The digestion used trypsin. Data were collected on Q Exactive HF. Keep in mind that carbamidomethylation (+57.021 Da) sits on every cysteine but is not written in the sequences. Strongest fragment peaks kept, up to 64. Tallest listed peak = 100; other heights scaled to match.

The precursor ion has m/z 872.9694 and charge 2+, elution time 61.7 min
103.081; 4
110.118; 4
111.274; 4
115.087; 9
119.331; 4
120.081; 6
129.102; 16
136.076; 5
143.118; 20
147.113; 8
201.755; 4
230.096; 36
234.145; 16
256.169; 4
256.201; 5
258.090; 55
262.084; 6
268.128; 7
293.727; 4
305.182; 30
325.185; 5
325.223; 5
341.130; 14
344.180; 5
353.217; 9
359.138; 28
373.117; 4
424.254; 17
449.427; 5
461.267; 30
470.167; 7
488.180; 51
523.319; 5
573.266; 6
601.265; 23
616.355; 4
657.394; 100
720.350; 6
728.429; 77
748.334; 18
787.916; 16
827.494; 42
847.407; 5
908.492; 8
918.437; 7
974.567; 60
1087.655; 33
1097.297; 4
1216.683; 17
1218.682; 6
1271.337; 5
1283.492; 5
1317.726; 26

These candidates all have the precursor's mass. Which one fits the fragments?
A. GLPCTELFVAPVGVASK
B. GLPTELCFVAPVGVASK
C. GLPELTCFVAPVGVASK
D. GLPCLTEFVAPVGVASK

Option A, GLPCTELFVAPVGVASK. Series b and y, matched ions: 13 for A, 10 for B, 10 for C and 11 for D.

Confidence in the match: almost certain
Fragment matches: 120.081 imm(F) | 129.102 y(1)-H2O | 143.118 a(2) | 147.113 y(1) | 230.096 internal PC-CO | 234.145 y(2) | 258.090 internal PC | 262.084 internal CT | 305.182 y(3) | 325.185 internal APVG | 341.130 internal PCT-H2O | 344.180 internal TEL | 353.217 internal PVGV | 359.138 internal PCT | 424.254 internal PVGVA | 461.267 y(5) | 488.180 internal PCTE | 601.265 internal PCTEL | 657.394 y(7) | 728.429 y(8) | 748.334 internal PCTELF | 787.916 y(15)(2+) | 827.494 y(9) | 918.437 b(8) | 974.567 y(10) | 1087.655 y(11) | 1216.683 y(12) | 1317.726 y(13)